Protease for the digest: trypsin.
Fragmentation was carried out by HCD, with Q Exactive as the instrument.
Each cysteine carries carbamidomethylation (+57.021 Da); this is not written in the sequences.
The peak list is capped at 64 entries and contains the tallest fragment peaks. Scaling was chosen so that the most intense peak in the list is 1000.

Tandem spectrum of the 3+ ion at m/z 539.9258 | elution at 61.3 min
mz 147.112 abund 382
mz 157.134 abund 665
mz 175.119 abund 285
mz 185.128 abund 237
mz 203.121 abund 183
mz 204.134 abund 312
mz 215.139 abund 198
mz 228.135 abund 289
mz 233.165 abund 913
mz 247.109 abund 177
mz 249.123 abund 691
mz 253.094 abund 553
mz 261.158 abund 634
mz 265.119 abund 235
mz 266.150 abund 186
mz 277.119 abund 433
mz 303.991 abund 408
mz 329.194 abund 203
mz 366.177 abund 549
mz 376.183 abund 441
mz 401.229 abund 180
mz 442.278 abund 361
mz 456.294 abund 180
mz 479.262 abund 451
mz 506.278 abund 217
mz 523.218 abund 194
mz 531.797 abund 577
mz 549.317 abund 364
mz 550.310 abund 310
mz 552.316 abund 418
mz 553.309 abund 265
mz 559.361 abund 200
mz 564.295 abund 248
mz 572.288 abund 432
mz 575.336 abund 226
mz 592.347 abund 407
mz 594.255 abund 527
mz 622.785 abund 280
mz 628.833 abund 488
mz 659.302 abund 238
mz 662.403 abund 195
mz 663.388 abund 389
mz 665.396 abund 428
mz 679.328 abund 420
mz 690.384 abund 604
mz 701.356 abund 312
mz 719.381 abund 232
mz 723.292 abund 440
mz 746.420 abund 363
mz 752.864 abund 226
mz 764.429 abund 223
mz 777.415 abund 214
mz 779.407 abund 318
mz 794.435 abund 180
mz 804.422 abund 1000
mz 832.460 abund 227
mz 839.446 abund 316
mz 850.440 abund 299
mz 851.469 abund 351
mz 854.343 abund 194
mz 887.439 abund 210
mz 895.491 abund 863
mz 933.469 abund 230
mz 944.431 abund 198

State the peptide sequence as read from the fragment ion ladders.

Since the precursor at m/z 539.9258 has charge 3+, its neutral mass is 1616.756 Da.

y ladder, starting at 19.018 for water plus a proton, read from the C-terminus:
y1 147.112: +128.094 = K
y2 204.134: +57.022 = G
y3 261.158: +57.024 = G
y4 376.183: +115.025 = possibly D
y5 523.218: +147.035 = M(+15.99)
y6 594.255: +71.037 = A
y7 723.292: +129.037 = E
y8 854.343: +131.051 = M
From the end of the y ladder to the whole peptide (MH+): 763.42 = an unresolved gap

b ions, from the N-terminus, starting at a proton (1.007):
b2 253.094: +252.087 = maybe D + H; order not shown
b3 366.177: +113.083 = L/I
b4 479.262: +113.085 = L/I
b5 592.347: +113.085 = L/I
b6 663.388: +71.041 = A
b7 764.429: +101.041 = T

Together the steps give <252.087>LLLATMEAM[+15.9949]<115.025>GGK, with each open stretch written as its mass. Mass does not tell L from I, so L stands for either.

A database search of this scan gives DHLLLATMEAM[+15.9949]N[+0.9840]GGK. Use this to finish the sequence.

- DH: calculated 252.086, observed 252.087
- N[+0.9840]: calculated 115.027, observed 115.025
The peptide's calculated mass is 1616.754 Da.

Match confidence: high, 99%
Fragment annotation: 147.112 [y1] | 204.134 [y2] | 261.158 [y3] | 376.183 [y4] | 523.218 [y5] | 594.255 [y6] | 723.292 [y7] | 854.343 [y8] | 253.094 [b2] | 366.177 [b3] | 479.262 [b4] | 592.347 [b5] | 663.388 [b6] | 764.429 [b7] | 659.302 [y7-CH4SO] | 746.420 [b7-H2O]